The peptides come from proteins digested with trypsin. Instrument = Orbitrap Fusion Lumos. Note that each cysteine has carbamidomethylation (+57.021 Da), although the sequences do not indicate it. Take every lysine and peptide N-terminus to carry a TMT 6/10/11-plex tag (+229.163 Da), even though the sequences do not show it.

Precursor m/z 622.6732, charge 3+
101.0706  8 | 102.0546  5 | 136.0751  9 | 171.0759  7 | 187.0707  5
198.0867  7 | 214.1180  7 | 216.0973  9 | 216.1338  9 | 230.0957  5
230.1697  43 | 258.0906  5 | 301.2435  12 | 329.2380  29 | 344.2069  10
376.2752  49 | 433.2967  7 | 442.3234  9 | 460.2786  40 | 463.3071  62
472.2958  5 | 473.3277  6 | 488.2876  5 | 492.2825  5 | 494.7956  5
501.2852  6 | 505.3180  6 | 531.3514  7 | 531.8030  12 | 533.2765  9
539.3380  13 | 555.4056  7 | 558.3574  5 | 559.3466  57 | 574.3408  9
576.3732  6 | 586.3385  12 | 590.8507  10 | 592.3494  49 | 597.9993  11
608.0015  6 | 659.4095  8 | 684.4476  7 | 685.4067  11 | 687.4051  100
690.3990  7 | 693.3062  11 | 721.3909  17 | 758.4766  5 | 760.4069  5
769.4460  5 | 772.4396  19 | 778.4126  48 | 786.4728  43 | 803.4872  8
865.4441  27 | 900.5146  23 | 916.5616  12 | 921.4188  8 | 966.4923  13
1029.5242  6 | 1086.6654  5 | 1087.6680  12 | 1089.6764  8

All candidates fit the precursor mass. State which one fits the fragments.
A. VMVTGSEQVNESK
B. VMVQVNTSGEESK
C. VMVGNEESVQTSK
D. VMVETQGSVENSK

Answer: B
Matches among the b and y ions: 6 for A, 13 for B, 5 for C and 5 for D.

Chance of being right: 99%
Ions assigned: y1 at 376.2752; y2 at 463.3071; y3 at 592.3494; y4 at 721.3909; y5 at 778.4126; y6 at 865.4441; y7 at 966.4923; b1 at 329.2380; b2 at 460.2786; b3 at 559.3466; b4 at 687.4051; b5 at 786.4728; b6 at 900.5146; y3-H2O at 574.3408; y5-H2O at 760.4069; b5-NH3 at 769.4460; a1 at 301.2435; a3 at 531.3514; a4 at 659.4095; a5 at 758.4766; int(GE) at 187.0707; int(NT-H2O) at 198.0867; int(VN) at 214.1180; int(NT) at 216.0973; imm. Q at 101.0706; imm. E at 102.0546; intact tag at 230.1697